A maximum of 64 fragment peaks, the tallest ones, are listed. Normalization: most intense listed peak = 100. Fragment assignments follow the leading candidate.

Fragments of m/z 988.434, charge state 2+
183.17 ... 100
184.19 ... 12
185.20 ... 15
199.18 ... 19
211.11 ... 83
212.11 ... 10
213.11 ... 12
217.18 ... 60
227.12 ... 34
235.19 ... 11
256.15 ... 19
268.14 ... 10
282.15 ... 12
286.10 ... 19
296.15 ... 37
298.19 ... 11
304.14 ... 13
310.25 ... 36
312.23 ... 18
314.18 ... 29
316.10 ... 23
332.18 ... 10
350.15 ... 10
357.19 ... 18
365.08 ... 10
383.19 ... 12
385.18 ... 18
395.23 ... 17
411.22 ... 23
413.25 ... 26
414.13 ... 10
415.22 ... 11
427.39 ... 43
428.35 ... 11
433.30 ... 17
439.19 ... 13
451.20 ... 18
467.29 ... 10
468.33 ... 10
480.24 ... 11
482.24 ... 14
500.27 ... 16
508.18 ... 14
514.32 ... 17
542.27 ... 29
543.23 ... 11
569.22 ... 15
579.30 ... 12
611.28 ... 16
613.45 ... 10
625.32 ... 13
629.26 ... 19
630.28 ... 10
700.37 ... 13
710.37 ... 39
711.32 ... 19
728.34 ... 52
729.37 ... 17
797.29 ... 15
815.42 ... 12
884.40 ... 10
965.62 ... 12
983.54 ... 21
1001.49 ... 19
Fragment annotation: 217.18 [y2]; 427.39 [y4]; 199.18 [y2-H2O]; 312.23 [y3-H2O]; 625.32 [y6-H3PO4]; 316.10 [b3-H2O]; 413.25 [b4-H2O]; 542.27 [b5-H2O]; 629.26 [b6-H2O]; 728.34 [b7-H2O]; 815.42 [b8-H2O]; 1001.49 [b10-H2O]; 414.13 [b4-H2O isotope]; 428.35 [y4 isotope]; 543.23 [b5-H2O isotope]; 630.28 [b6-H2O isotope]; 729.37 [b7-H2O isotope]
Matches:
  MSDPESVSSVFSDT(ph)PIVV, 35%
  MSDPESVSS(ph)VFSDTPIVV, 10%
  MSDPESVSSVFS(ph)DTPIVV, 5%
  MSDPESVS(ph)SVFSDTPIVV, 5%
The peaks do not settle the modification site.

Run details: The biological material was derived from Mus musculus. Instrument: Orbitrap Fusion Lumos. The fragment scans are low resolution (about ±0.5 m/z).